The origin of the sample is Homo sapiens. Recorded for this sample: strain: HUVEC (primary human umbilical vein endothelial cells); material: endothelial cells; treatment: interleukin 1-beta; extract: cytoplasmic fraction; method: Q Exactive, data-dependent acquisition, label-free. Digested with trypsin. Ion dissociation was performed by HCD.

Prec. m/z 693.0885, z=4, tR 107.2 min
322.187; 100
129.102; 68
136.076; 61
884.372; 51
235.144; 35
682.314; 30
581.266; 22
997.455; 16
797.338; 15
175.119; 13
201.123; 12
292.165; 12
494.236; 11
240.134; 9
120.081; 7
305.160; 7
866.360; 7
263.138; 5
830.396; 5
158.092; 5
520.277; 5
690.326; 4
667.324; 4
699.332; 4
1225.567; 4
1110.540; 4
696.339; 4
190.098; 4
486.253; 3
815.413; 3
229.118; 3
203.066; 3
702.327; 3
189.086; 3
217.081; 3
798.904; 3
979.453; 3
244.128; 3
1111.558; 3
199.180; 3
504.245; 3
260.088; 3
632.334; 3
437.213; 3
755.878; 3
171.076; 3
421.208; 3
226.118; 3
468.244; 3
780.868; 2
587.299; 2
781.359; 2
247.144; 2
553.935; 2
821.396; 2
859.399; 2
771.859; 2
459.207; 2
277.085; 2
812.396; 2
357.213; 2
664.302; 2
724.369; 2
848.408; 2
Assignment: VYKEM(+15.99)YKTDLEKDIISDTSGDFR (firm)
Mods: oxidation on M5
Monoisotopic mass: 2768.3215 Da
Bond coverage: 13 of 22
Residues whose order the peaks leave open: V1-Y2, K3-E4, M5-K12
Identified fragments:
120.081 immonium F
136.076 immonium Y
158.092 y1-NH3
171.076 int(TS-H2O)
175.119 y1
189.086 int(TS)
201.123 int(IS)
203.066 int(SD)
217.081 int(TD)
229.118 int(DL)
235.144 a2
244.128 int(KD)
260.088 int(SGD)
263.138 b2
277.085 int(EM(+15.99))
292.165 int(YK)
305.160 y2-NH3
322.187 y2
357.213 int(KDI)
421.208 int(YKE)
437.213 y3
459.207 int(TDLE)
486.253 int(DLEK)
494.236 y4
520.277 b4
553.935 b13^3
581.266 y5
664.302 y6-H2O
682.314 y6
797.338 y7
821.396 b13-H2O^2
830.396 b13^2
866.360 y8-H2O
884.372 y8
979.453 y9-H2O
997.455 y9
1110.540 y10
1225.567 y11